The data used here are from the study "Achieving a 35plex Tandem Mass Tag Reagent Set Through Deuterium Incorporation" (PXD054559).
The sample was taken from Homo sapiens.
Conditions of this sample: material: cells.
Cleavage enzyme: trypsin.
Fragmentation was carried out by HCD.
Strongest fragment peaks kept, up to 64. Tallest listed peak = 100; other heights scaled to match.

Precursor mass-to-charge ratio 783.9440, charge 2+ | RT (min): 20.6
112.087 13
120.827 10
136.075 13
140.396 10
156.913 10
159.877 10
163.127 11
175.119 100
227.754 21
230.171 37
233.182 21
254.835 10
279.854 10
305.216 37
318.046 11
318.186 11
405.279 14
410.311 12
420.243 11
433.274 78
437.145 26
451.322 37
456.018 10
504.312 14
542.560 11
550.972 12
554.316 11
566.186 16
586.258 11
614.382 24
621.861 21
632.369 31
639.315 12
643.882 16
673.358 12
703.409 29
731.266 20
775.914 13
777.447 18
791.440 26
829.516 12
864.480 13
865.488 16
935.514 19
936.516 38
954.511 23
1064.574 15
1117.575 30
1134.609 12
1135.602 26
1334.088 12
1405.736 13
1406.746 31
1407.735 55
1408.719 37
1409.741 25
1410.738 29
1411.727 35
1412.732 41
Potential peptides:
  [TMTpro]-QAQASYYK[TMTpro] (99%)
Modified residues: a TMTpro tag on the N-terminus and a TMTpro tag on K8; Error: +2.3 ppm; Explained intensity: 28%; Bond coverage: 7 of 7; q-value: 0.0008; Species: Homo sapiens; Neutral mass: 1565.873 Da
Matched peaks:
112.087 13 unknown
120.827 10 unknown
136.075 13 Imm-Y
140.396 10 unknown
156.913 10 unknown
159.877 10 unknown
163.127 11 unknown
175.119 100 unknown
227.754 21 unknown
230.171 37 unknown
233.182 21 unknown
254.835 10 unknown
279.854 10 unknown
305.216 37 intact tag
318.046 11 unknown
318.186 11 unknown
405.279 14 a1
410.311 12 unknown
420.243 11 unknown
433.274 78 b1
437.145 26 unknown
451.322 37 y1
456.018 10 unknown
504.312 14 b2
542.560 11 unknown
550.972 12 unknown
554.316 11 unknown
566.186 16 unknown
586.258 11 unknown
614.382 24 y2
621.861 21 unknown
632.369 31 b3
639.315 12 unknown
643.882 16 unknown
673.358 12 unknown
703.409 29 b4
731.266 20 unknown
775.914 13 unknown
777.447 18 y3
791.440 26 unknown
829.516 12 unknown
864.480 13 y4
865.488 16 unknown
935.514 19 y5
936.516 38 unknown
954.511 23 unknown
1064.574 15 unknown
1117.575 30 y7-NH3
1134.609 12 y7
1135.602 26 unknown
1334.088 12 unknown
1405.736 13 unknown
1406.746 31 unknown
1407.735 55 unknown
1408.719 37 unknown
1409.741 25 unknown
1410.738 29 unknown
1411.727 35 unknown
1412.732 41 unknown